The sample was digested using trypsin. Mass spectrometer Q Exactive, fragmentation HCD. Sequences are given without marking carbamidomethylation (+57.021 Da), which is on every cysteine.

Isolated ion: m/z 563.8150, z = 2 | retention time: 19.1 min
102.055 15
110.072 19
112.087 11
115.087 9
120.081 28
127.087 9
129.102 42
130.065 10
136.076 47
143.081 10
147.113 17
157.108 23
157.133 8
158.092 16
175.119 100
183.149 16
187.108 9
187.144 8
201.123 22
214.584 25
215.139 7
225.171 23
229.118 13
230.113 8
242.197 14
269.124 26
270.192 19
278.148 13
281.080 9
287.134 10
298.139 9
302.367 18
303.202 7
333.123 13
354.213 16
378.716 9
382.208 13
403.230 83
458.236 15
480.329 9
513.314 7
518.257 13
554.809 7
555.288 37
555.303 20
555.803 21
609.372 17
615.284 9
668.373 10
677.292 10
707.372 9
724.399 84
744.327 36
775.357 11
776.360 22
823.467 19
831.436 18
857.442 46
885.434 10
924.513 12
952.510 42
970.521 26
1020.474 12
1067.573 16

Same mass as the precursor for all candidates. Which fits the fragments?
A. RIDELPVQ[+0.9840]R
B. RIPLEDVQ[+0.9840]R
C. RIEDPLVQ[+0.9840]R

Option: B; peptide: RIPLEDVQ[+0.9840]R. A count of matched b and y ions gives 8 for A, 11 for B and 8 for C.

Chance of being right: 0.99
What each peak is: 102.055 -> immonium E; 112.087 -> immonium R-NH3; 157.108 -> y1-H2O; 158.092 -> y1-NH3; 175.119 -> y1; 201.123 -> internal-VQ[+0.9840]-CO; 229.118 -> internal-VQ[+0.9840]; 242.197 -> a2; 270.192 -> b2; 287.134 -> y2-NH3; 403.230 -> y3; 480.329 -> b4; 518.257 -> y4; 554.809 -> p-H2O++; 555.303 -> p-NH3++; 555.803 -> p-NH3++ iso1; 609.372 -> b5; 707.372 -> b6-NH3; 724.399 -> b6; 823.467 -> b7; 857.442 -> y7; 924.513 -> a8; 952.510 -> b8; 970.521 -> y8